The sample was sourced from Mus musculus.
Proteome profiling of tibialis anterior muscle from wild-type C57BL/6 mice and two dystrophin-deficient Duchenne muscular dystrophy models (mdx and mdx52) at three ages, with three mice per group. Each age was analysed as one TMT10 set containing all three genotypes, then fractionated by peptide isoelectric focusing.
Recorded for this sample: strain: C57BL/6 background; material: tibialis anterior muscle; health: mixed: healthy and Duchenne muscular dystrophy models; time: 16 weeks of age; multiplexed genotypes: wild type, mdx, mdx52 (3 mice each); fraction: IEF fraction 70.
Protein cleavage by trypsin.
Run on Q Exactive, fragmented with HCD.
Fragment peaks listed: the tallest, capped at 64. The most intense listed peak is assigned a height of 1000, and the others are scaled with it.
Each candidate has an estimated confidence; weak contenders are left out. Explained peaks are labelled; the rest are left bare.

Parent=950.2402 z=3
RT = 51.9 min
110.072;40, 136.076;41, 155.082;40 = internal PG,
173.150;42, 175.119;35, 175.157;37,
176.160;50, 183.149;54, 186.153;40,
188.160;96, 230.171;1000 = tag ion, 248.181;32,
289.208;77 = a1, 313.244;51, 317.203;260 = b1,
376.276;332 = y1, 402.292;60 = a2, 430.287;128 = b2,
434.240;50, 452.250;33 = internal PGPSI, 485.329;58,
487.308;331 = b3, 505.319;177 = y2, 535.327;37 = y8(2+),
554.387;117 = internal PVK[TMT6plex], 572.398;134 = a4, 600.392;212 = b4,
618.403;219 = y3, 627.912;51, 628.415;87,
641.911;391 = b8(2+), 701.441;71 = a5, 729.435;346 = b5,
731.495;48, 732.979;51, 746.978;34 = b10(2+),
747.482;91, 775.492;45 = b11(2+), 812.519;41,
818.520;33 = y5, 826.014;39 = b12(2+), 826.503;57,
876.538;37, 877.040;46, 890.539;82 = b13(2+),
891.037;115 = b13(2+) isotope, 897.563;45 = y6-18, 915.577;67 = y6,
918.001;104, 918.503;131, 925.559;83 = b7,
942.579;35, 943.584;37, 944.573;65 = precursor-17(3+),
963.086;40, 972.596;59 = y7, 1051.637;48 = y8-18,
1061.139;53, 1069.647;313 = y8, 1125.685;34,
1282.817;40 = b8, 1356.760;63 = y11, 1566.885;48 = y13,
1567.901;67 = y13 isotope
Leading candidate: [TMT6plex]-SLGIEPVK[TMT6plex]PIGTEPGPSILEK[TMT6plex]
Match confidence: 99%
Mods: a TMT 6/10/11-plex tag on the N-terminus, a TMT 6/10/11-plex tag on K8 and a TMT 6/10/11-plex tag on K21
Precursor mass error: +2.0 ppm
Matched intensity: 77%
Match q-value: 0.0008
Measured neutral mass: 2847.699 Da